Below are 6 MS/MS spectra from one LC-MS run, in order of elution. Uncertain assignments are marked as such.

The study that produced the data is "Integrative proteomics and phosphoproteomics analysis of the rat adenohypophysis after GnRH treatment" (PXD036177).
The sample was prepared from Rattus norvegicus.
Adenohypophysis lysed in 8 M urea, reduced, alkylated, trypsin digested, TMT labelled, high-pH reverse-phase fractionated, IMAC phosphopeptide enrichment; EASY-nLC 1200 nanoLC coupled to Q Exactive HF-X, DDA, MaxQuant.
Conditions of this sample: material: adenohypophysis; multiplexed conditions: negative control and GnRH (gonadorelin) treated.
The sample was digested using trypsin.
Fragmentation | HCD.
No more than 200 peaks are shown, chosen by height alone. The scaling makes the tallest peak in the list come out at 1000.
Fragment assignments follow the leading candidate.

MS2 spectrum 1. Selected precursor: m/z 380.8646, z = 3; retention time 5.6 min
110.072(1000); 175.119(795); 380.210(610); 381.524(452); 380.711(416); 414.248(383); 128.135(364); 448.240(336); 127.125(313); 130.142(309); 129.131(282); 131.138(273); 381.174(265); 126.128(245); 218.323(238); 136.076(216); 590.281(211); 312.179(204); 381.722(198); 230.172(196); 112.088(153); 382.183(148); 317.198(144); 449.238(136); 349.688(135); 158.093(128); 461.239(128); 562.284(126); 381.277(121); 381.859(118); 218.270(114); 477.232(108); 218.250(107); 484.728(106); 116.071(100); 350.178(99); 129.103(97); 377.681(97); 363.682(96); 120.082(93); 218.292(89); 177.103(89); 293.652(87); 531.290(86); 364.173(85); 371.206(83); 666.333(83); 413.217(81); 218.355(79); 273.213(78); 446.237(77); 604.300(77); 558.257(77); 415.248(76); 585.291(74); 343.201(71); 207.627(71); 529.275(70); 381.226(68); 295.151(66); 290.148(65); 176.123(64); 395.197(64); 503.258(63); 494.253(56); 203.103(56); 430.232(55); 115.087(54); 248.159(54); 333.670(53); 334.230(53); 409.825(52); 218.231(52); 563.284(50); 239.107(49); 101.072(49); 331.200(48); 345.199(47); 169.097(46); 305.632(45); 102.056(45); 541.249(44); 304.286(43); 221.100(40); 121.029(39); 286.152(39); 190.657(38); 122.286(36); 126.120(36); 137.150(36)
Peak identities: 175.12 [y1], 317.20 [y3], 414.25 [y4], 207.63 [y4++], 461.24 [b2], 590.28 [b3], 364.17 [b4++], 158.09 [y1-NH3], 273.21 [a1], 562.28 [a3], 102.06 [imm. E], 110.07 [imm. H], 112.09 [imm. R-NH3], 230.17 [whole tag], 126.12 [reporter], 126.13 [reporter], 127.13 [reporter], 128.14 [reporter], 129.13 [reporter], 130.14 [reporter], 131.14 [reporter], 176.12 [y1 M+1], 415.25 [y4 M+1], 563.28 [a3 M+1]
What it could be:
- [+229.1629]-AC[+57.0215]EHPAAR: about even

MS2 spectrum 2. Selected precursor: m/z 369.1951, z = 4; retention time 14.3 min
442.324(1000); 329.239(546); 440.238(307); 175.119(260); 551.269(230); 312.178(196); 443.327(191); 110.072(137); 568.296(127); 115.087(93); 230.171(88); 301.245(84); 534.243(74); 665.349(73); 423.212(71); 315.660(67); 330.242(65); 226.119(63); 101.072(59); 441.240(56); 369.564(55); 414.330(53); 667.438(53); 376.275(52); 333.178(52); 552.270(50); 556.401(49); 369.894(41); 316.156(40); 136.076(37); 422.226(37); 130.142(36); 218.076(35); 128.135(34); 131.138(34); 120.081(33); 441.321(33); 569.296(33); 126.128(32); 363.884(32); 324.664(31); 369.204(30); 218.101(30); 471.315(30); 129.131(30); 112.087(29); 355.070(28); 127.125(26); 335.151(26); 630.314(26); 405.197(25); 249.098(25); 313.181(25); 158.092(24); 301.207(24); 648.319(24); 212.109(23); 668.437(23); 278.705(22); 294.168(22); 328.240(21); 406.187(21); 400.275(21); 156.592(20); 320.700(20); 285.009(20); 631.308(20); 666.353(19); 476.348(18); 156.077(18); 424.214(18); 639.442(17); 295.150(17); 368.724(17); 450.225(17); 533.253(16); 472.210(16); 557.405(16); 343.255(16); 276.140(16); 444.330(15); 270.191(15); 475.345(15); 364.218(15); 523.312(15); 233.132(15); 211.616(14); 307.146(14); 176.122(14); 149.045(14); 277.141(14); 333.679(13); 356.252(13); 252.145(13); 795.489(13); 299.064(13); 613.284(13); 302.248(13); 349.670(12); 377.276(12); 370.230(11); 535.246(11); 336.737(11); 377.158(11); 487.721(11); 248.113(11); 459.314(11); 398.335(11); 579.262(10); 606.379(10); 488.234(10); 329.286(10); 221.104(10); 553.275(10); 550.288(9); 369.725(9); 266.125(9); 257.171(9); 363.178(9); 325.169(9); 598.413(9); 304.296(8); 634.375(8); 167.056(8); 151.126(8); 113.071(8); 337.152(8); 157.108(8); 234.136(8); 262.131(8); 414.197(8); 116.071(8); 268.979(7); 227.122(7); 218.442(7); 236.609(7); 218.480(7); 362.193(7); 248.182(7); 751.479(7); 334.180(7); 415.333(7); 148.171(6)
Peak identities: no ion series assigned
What it could be: unidentified
Some peaks fit a peptide that may have been co-isolated: [+229.1629]-VLPQQHR [z=3] - 175.12 [y1], 312.18 [y2], 440.24 [y3], 442.32 [b2], 568.30 [y4], 665.35 [y5], 667.44 [b4], 795.49 [b5]

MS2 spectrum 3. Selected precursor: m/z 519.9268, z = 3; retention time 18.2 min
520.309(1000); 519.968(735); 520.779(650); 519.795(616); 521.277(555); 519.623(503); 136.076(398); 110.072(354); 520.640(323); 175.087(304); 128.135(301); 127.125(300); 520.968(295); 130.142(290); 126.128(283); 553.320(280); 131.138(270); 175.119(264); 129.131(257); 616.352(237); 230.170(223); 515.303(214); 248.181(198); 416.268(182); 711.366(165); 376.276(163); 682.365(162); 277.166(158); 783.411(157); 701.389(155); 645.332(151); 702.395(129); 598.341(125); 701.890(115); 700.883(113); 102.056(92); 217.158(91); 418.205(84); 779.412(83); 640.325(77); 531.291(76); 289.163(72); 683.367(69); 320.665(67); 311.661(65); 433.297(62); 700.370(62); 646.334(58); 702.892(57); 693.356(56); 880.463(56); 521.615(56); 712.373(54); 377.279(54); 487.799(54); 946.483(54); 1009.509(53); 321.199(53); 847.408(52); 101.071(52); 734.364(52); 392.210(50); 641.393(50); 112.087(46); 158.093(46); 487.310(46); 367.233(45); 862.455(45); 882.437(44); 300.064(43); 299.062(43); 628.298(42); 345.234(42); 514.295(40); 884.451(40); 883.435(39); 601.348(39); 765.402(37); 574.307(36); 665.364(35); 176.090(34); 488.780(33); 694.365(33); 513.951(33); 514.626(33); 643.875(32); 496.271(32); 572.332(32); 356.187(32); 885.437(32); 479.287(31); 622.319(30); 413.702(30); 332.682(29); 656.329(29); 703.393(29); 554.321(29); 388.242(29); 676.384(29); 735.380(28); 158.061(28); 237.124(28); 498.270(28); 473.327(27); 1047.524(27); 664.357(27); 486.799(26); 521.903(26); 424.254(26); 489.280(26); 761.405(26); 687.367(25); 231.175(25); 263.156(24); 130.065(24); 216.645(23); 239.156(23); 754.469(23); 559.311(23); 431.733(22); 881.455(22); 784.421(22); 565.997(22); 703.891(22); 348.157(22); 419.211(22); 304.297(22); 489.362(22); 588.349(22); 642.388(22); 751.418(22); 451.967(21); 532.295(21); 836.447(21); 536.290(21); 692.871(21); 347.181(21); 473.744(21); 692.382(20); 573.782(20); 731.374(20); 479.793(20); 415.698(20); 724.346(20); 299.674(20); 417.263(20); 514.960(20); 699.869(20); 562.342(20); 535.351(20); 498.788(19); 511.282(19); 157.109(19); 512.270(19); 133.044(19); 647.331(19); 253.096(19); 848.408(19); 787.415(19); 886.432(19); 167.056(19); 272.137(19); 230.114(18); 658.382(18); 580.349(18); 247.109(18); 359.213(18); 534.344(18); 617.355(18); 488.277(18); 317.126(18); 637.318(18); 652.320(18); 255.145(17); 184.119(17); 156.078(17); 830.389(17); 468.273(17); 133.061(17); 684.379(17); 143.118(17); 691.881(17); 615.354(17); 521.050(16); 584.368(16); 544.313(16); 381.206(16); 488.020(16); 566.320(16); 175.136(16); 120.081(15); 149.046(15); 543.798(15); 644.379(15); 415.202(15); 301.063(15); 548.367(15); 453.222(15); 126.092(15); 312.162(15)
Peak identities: no ion series assigned
What it could be: unassigned

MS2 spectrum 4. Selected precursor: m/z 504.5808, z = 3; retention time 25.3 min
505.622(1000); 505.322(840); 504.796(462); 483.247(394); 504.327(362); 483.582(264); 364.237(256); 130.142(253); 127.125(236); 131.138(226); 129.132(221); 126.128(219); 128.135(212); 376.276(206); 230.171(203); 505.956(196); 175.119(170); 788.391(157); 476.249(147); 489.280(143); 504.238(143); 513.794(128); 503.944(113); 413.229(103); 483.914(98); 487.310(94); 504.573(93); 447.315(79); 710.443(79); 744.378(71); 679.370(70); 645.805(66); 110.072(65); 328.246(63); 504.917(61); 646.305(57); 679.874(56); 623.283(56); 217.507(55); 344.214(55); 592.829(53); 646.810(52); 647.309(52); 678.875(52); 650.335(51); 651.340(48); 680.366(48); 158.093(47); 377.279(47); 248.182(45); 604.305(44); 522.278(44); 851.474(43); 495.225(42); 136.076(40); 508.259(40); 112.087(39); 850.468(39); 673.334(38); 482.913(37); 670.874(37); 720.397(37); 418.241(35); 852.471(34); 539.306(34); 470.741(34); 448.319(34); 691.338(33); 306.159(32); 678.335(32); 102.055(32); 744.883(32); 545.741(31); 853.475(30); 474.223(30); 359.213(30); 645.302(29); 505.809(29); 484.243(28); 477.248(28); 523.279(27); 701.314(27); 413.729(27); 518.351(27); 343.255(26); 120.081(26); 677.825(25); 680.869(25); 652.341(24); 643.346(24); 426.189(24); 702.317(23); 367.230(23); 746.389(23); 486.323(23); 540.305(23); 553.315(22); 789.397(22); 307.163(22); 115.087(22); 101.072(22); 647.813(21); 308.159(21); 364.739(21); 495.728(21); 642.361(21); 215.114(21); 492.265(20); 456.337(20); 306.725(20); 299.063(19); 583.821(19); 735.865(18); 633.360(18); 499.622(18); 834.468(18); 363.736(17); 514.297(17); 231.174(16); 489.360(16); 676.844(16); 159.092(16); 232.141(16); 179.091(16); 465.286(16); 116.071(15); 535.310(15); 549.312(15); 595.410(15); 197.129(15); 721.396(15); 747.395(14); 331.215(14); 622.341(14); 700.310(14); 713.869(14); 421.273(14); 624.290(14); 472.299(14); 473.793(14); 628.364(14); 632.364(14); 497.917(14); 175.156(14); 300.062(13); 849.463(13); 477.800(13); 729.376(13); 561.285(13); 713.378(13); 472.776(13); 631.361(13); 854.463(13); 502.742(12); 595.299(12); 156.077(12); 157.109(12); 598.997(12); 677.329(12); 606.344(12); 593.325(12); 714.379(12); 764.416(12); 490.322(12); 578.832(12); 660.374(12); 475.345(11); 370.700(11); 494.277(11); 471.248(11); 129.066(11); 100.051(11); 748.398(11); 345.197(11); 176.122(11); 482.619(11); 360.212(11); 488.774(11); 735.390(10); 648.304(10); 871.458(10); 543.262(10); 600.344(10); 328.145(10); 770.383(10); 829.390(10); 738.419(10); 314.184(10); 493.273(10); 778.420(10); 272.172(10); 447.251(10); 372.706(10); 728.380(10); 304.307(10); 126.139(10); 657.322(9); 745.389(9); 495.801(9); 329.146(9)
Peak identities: no ion series assigned
What it could be: no confident match

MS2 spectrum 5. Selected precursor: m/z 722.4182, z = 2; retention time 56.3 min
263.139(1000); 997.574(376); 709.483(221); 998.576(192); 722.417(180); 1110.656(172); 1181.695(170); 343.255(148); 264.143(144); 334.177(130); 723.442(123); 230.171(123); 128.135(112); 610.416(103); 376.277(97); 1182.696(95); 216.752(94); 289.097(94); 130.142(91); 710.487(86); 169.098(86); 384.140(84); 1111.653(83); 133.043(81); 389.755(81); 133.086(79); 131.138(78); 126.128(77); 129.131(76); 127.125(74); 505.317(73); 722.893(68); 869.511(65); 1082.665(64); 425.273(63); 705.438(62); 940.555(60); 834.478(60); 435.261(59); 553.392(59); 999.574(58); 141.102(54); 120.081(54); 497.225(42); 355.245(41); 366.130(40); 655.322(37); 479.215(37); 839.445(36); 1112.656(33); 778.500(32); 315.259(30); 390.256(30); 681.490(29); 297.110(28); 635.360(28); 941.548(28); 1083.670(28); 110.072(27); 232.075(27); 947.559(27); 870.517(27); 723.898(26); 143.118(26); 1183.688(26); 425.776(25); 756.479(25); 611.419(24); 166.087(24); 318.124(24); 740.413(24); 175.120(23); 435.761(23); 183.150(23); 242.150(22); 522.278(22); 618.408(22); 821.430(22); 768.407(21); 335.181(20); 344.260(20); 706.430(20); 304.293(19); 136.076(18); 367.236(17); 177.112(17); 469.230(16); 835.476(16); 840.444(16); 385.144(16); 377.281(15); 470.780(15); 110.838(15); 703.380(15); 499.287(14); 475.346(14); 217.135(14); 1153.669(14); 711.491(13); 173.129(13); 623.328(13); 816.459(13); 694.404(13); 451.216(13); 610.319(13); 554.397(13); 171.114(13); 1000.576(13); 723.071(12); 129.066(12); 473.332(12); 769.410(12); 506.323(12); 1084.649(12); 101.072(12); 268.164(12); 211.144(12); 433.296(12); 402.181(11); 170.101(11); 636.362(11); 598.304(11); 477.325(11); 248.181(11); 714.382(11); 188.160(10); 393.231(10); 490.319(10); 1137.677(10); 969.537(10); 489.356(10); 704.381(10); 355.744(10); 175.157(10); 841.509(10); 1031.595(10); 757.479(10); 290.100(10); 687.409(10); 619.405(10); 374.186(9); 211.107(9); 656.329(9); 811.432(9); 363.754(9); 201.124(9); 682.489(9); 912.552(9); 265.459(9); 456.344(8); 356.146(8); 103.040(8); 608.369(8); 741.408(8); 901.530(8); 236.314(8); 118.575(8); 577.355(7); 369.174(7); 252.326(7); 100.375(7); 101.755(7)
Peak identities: no ion series assigned
What it could be: no reliable match

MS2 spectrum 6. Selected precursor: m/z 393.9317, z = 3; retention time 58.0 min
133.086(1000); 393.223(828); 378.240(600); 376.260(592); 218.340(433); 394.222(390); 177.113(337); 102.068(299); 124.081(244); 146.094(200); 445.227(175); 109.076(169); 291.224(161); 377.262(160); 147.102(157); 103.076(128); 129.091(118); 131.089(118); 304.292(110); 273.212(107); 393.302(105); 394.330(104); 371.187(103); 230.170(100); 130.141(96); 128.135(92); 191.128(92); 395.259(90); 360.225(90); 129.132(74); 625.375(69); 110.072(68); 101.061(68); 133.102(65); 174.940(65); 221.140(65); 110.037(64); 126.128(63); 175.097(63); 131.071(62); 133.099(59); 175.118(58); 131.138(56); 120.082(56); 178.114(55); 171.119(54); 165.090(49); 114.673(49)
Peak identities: no ion series assigned
What it could be: no reliable match